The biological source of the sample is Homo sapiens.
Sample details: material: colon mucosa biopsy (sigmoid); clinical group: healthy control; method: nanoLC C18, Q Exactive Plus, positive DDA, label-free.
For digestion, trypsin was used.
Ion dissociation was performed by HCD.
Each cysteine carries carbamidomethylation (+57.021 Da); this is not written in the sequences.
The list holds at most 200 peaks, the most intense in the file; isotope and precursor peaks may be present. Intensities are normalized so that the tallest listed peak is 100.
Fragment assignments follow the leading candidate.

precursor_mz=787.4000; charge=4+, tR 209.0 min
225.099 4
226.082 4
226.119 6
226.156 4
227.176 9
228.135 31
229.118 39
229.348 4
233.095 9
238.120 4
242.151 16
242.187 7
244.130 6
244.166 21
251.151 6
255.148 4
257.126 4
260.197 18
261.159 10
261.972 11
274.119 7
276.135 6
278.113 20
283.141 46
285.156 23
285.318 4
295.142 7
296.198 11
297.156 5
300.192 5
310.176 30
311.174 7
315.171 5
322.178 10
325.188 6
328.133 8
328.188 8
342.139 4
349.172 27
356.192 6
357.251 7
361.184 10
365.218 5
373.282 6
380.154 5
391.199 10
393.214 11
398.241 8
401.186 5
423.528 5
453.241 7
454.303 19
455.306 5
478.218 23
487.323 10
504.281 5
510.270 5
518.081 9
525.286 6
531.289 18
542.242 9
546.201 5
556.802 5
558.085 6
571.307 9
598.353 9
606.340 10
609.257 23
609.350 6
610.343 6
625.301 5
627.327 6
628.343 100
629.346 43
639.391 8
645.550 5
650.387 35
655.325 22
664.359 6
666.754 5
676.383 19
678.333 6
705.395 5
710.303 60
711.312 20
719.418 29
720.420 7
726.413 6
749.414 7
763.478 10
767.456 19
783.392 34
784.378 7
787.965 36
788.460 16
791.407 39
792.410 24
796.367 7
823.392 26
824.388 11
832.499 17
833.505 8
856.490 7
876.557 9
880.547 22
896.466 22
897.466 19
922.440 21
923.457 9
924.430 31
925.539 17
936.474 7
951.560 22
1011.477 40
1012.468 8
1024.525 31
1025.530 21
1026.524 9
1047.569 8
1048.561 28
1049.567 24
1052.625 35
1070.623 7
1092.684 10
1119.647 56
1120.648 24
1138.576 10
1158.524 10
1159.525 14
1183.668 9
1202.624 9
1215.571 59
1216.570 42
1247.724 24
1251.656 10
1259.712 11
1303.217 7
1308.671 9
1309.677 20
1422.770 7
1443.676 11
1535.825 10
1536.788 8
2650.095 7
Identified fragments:
mz,ion
710.303,y6
1215.571,y11
283.141,internal NPA
1216.570,y11 isotope
1011.477,y9
783.392,b6
1024.525,b8
924.430,y8
349.172,y3
823.392,y7
609.257,y5
478.218,y4
285.156,internal NLG
655.325,b5
896.466,b7
1025.530,b8 isotope
711.312,y6 isotope
1309.677,b11 isotope
897.466,b7 isotope
1159.525,y10 isotope
824.388,y7 isotope
1138.576,b9
1251.656,b10
1535.825,b13
1158.524,y10
1308.671,b11
542.242,b4
398.241,internal NLGI
276.135,b2
627.327,a5
244.130,y2-H2O
325.188,internal INP
Best match: FQEHLQLQNLGINPANIGFSTLTMESDK via the M+1 peak (0.75); or FQEHLQLQNLGINPAN(+0.98)IGFSTLTMESDK (0.05); or other (0.20)
The 1 Da shift has two readings: isotope or deamidation.
From protein: Clathrin heavy chain 1 (CLTC, Q00610) | Location: 9-36 | Species: Homo sapiens | Observed mass: 3145.571 Da (M+1 peak)